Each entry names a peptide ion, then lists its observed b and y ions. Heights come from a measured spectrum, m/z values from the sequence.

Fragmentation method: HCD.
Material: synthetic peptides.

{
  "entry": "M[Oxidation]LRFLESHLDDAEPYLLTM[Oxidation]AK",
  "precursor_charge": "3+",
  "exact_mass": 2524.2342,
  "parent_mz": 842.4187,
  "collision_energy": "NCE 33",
  "peak_mz": [147.1128,218.1499,261.1267,365.1853,466.2330,476.7622,515.7606,572.3026,579.3171,629.8161,687.3295,692.4011,722.8481,787.3694,806.4229,835.8958,855.4645,893.4550,917.4274,952.5172,973.9695,1030.5115,1030.5139,1081.5598,1152.5969,1382.6508,1573.7316],
  "abundance": [25,15,19,17,25,10,50,19,18,36,100,14,41,90,43,19,4,68,29,61,10,20,20,10,5,12,4],
  "ann": ["y1","y2","b2","y3","y4","y8^2+","b8^2+","b9^2+","y5","b10^2+","b11^2+","y6","b12^2+","b13^2+","b6","b14^2+","y7","b7","b15^2+","y8","b16^2+","b17^2+","b8","y9","y10","y12","b13"]
}

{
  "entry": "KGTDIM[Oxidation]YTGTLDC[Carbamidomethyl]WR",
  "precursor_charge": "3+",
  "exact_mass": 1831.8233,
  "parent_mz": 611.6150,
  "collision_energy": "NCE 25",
  "peak_mz": [175.1190,258.1448,318.6316,331.6625,361.1983,375.1736,402.1983,413.1942,425.6974,454.2082,463.7180,492.2288,504.7320,515.2824,521.2289,542.7526,636.2559,662.3178,749.3399,825.3811,850.3876,907.4091,926.4288,983.4503,1008.4567,1084.4979,1171.5200],
  "abundance": [8,2,2,32,7,11,7,4,7,2,30,7,6,28,28,8,100,55,43,35,23,82,18,15,17,17,4],
  "ann": ["y1","b5^2+","y4^2+","b6^2+","y2","y5^2+","b4","b7^2+","y6^2+","y7^2+","b8^2+","b9^2+","y8^2+","b5","y3","b10^2+","y4","b6","y5","b7","y6","y7","b8","b9","y8","b10","y9"]
}

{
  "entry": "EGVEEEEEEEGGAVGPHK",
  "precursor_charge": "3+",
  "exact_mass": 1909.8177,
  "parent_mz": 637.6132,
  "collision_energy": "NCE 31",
  "peak_mz": [147.1128,187.0713,269.1608,284.1717,286.1397,304.6794,333.1901,361.7008,381.2245,415.1823,426.2221,438.2459,490.7434,537.3143,544.2249,555.2647,608.3515,619.7860,665.3729,673.2675,684.3073,722.3944,748.8286,813.3499,851.4370,862.8841,891.3948,931.3527,980.4796,1060.3953,1109.5222,1238.5648],
  "abundance": [17,35,6,8,13,3,4,15,19,10,10,80,12,34,8,17,14,25,30,8,35,100,43,32,46,6,6,11,27,6,17,8],
  "ann": ["y1","b2","y5^2+","y2","b3","y6^2+","y7^2+","y8^2+","y3","b4","y9^2+","y4","y10^2+","y5","b5","y11^2+","y6","y12^2+","y7","b6","y13^2+","y8","y14^2+","y15^2+","y9","y16^2+","y17^2+","b8","y10","b9","y11","y12"]
}

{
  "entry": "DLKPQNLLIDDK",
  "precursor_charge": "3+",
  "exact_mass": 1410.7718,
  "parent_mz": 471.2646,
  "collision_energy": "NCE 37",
  "peak_mz": [147.1128,229.1183,262.1397,377.1667,490.2508,582.3246,603.3348,696.3675,809.4516],
  "abundance": [55,19,100,55,49,17,30,26,5],
  "ann": ["y1","b2","y2","y3","y4","b5","y5","b6","b7"]
}

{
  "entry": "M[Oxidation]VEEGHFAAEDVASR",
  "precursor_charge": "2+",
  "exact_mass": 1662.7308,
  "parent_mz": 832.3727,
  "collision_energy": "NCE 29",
  "peak_mz": [175.1190,247.1111,262.1510,333.1881,376.1537,432.2565,505.1963,547.2834,551.7675,562.2177,580.2782,616.7480,644.7994,676.3260,699.2767,709.3207,747.3632,758.8550,818.4003,846.3451,917.3822,965.4687,988.4193,1102.5276,1117.4619,1159.5491,1232.4888,1288.5917,1331.5573,1417.6343,1516.7026],
  "abundance": [12,21,5,12,20,51,7,19,24,5,16,2,17,16,20,31,40,14,93,12,8,100,4,32,4,45,8,27,4,27,1],
  "ann": ["y1","b2","y2","y3","b3","y4","b4","y5","y10^2+","b5","y11^2+","b11^2+","y12^2+","y6","b6","y13^2+","y7","y14^2+","y8","b7","b8","y9","b9","y10","b10","y11","b11","y12","b12","y13","y14"]
}

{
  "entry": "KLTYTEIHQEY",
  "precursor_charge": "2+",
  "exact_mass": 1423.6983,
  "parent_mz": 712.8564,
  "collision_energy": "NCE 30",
  "peak_mz": [182.0812,242.1863,311.1237,343.2340,439.1823,493.7689,506.2973,557.7982,576.2413,607.3450,622.3195,689.3253,736.3876,818.3679,849.4716,919.4156,986.5306,1082.4789,1114.5891,1183.5266,1296.6107],
  "abundance": [38,46,4,19,22,38,9,69,86,5,100,22,17,11,33,28,55,25,11,67,23],
  "ann": ["y1","b2","y2","b3","y3","b8^2+","b4","b9^2+","y4","b5","b10^2+","y5","b6","y6","b7","y7","b8","y8","b9","y9","y10"]
}

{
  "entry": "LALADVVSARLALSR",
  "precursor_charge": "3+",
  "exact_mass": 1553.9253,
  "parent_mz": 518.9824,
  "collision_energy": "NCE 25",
  "peak_mz": [175.1190,185.1284,262.1510,298.2125,358.2323,369.2496,375.2350,393.7509,437.2669,446.2722,484.2766,486.8011,498.7955,536.3353,559.3562,583.3450,593.8488,629.3673,682.4134,685.9094,690.9141,721.4279,996.5837,1109.6677],
  "abundance": [1,25,1,6,1,2,1,1,3,1,1,8,1,10,1,1,38,61,1,100,1,35,1,1],
  "ann": ["y1","b2","y2","b3","y6^2+","b4","y3","y7^2+","y8^2+","y4","b5","y9^2+","b10^2+","y10^2+","y5","b6","y11^2+","y12^2+","b7","y13^2+","b14^2+","y14^2+","b10","b11"]
}

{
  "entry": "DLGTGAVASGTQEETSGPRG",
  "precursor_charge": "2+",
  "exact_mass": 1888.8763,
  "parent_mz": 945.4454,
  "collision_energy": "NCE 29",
  "peak_mz": [229.1183,286.1397,329.1932,386.2146,387.1874,444.2089,473.2467,515.2460,574.2944,603.2733,614.3144,638.7918,685.3515,688.3260,703.3369,752.3553,772.3835,831.3899,832.3795,960.4381,1061.4858,1118.5072,1187.5538,1205.5393,1276.5764,1375.6448,1446.6819,1503.7034,1504.6761],
  "abundance": [13,13,9,21,9,11,14,41,20,2,23,2,10,3,15,2,4,4,19,15,15,54,7,80,100,27,4,6,2],
  "ann": ["b2","b3","y3","y4","b4","b5","y5","b6","y6","y12^2+","b7","y13^2+","b8","y14^2+","y7","y16^2+","b9","y18^2+","y8","y9","y10","y11","b13","y12","y13","y14","y15","y16","b16"]
}

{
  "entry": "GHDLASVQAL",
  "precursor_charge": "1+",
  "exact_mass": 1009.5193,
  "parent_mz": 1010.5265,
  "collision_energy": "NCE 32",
  "peak_mz": [195.0876,310.1146,423.1987,494.2358,581.2678,680.3362,808.3948,879.4319],
  "abundance": [31,100,55,96,63,49,36,30],
  "ann": ["b2","b3","b4","b5","b6","b7","b8","b9"]
}